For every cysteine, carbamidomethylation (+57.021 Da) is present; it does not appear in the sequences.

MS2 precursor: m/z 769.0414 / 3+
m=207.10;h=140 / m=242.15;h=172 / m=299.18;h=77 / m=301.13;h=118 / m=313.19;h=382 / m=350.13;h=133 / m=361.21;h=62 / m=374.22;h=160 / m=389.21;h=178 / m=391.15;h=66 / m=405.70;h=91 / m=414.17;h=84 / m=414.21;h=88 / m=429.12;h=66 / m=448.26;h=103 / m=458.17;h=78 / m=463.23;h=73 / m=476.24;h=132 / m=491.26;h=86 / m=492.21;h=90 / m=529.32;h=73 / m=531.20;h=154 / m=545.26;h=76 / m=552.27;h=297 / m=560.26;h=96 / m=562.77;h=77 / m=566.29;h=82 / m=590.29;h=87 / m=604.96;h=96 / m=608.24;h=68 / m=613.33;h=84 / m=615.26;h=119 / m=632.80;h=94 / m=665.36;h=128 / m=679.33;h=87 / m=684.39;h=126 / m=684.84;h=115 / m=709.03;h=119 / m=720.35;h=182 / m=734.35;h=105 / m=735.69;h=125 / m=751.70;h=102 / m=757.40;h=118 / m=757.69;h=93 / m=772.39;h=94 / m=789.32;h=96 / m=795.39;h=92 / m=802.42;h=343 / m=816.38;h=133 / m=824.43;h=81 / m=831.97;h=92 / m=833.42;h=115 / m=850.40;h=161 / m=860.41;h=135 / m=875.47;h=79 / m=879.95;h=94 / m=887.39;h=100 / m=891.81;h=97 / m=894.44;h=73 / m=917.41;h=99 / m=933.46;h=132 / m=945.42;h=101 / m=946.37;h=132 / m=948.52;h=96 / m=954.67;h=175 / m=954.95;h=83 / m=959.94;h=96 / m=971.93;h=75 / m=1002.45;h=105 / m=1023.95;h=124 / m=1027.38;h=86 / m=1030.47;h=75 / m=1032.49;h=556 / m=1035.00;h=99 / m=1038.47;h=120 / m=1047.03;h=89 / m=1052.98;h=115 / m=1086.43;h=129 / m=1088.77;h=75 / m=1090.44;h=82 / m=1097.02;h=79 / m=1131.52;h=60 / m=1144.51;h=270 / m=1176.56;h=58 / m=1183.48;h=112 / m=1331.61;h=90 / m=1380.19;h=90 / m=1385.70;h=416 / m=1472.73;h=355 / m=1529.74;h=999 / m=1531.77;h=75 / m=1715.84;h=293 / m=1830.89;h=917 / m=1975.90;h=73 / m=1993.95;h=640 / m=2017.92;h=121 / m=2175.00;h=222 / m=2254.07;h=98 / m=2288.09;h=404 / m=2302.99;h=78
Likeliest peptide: LQAYNWGSPLQNMLHYNQK, probability 0.98
Formula: C104H153N29O29S | Calculated monoisotopic mass: 2304.1110 Da | Precursor error: -3.7 ppm | Backbone bonds with an ion: 11 of 18 | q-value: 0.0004 | Protein match: Gastric triacylglycerol lipase (Lipf, Q9CPP7) | Residues: 302-320 | Species: Mus musculus | Observed mass: 2304.102 Da | Stretches of unproven order: L1-Q2, P9-N12, L14-H15, N17-K19
Annotation:
- 389.21: y3
- 552.27: y4
- 802.42: y6
- 933.46: y7
- 1385.70: y11
- 1472.73: y12
- 1529.74: y13
- 1715.84: y14
- 1032.49: y17²⁺
- 242.15: b2
- 313.19: b3
- 476.24: b4
- 590.29: b5
- 1030.47: y8-NH3
- 684.84: y11-NH3²⁺
- 1975.90: y16-NH3
- 2175.00: y18-NH3
- 816.38: b7-NH3
- 448.26: a4
- 414.21: int. LHY

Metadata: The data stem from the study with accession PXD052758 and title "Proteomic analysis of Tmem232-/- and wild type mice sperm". The biological source of the sample is Mus musculus. Sample details: material: sperm from caudal epididymis; time: 8 weeks old; multiplexed genotypes: Tmem232 knockout and wild type. The peptides result from digestion with trypsin. Spectra from timsTOF Pro. Note that fragments of known charge are reported as if singly charged.